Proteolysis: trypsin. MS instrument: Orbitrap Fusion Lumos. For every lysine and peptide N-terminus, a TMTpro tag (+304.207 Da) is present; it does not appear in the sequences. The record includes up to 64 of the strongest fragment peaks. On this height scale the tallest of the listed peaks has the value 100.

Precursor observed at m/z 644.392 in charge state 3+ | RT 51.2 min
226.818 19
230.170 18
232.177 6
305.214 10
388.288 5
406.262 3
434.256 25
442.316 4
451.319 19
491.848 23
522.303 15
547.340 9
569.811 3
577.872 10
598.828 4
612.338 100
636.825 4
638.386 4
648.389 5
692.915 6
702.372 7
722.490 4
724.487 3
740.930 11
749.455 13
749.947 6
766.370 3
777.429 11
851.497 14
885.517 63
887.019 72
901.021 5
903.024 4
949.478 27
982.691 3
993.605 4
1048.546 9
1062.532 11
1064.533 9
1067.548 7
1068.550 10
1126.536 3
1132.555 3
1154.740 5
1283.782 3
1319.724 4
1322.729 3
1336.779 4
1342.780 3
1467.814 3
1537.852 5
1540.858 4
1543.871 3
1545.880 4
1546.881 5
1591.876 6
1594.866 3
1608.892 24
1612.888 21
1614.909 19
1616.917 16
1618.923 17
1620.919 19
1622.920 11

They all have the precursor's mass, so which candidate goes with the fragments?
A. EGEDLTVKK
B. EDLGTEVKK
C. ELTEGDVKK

ELTEGDVKK, option C.

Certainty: 99%
Marked peaks:
305.214 → tag ion
406.262 → a1
434.256 → b1
442.316 → y2^2
451.319 → y1
491.848 → y3^2
547.340 → b2
577.872 → y5^2
638.386 → precursor-H2O^3
648.389 → b3
692.915 → y7^2
740.930 → b8^2
749.455 → y8^2
777.429 → b4
949.478 → b6
982.691 → y3
1048.546 → b7
1154.740 → y5
1283.782 → y6